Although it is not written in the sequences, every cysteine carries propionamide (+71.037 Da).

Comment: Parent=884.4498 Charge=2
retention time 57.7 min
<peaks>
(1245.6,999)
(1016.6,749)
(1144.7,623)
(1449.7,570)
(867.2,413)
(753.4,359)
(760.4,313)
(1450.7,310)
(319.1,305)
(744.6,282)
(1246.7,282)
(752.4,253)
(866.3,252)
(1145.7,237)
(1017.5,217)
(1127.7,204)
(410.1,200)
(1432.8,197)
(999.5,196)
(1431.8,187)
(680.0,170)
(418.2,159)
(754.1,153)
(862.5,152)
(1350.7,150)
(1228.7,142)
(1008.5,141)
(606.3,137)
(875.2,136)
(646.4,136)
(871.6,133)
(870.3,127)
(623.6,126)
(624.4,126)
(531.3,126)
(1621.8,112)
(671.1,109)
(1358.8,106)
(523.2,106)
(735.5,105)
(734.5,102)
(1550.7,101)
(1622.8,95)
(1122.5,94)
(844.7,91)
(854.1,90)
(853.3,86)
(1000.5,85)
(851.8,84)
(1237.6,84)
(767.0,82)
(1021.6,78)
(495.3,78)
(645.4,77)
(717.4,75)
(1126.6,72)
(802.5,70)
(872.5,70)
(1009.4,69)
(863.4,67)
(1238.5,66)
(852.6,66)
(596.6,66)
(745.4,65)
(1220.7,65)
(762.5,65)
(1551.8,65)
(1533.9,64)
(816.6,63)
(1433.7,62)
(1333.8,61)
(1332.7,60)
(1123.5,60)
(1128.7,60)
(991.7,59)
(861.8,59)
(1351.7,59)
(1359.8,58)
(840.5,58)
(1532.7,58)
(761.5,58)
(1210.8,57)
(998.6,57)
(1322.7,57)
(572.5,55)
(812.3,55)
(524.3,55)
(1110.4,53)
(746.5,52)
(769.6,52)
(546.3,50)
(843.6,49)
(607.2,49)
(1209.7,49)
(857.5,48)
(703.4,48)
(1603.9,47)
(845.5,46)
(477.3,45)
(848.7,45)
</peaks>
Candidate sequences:
1) FDFLTQQQNDLVTAK (0.99)
Mods: none; Monoisotopic mass: 1766.8839 Da; Mass error: +0.6 ppm; Matched intensity: 71%; Cleavages seen: 12 of 14
Marked peaks:
mz,ion
319.1,y_3+
418.2,y_4+
531.3,y_5+
646.4,y_6+
760.4,y_7+
1016.6,y_9+
1144.7,y_10+
1245.6,y_11+
623.6,y_11++
1358.8,y_12+
680.0,y_12++
753.4,y_13++
410.1,b_3+
523.2,b_4+
624.4,b_5+
752.4,b_6+
1008.5,b_8+
1122.5,b_9+
1237.6,b_10+
1350.7,b_11+
1449.7,b_12+
1550.7,b_13+
1621.8,b_14+
998.6,y_9-H2O+
999.5,y_9-NH3+
1126.6,y_10-H2O+
1127.7,y_10-NH3+
1228.7,y_11-NH3+
606.3,b_5-H2O+
735.5,b_6-NH3+
862.5,b_7-H2O+
1220.7,b_10-NH3+
1332.7,b_11-H2O+
1431.8,b_12-H2O+
1432.8,b_12-NH3+
1532.7,b_13-H2O+
495.3,a_4+
1322.7,a_11+
607.2,b_5-H2O+ isotope
761.5,y_7+ isotope
1000.5,y_9-NH3+ isotope
1009.4,b_8+ isotope
1017.5,y_9+ isotope
1123.5,b_9+ isotope
1128.7,y_10-NH3+ isotope
1145.7,y_10+ isotope
1238.5,b_10+ isotope
1246.7,y_11+ isotope
1351.7,b_11+ isotope
1359.8,y_12+ isotope
1433.7,b_12-NH3+ isotope
1450.7,b_12+ isotope
1551.8,b_13+ isotope
1622.8,b_14+ isotope

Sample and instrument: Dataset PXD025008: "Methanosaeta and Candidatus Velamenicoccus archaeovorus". Recorded for this sample: run type: fraction series; organism: Methanosaeta and Candidatus Velamenicoccus archaeovorus (enrichment culture); material: cells; medium: methanogenic medium with limonene as carbon source; fraction: gel slice 02. The protease here was trypsin. The instrument in this experiment was LTQ Orbitrap Velos; ions were fragmented by CID. Fragment tolerance: 0.5 m/z.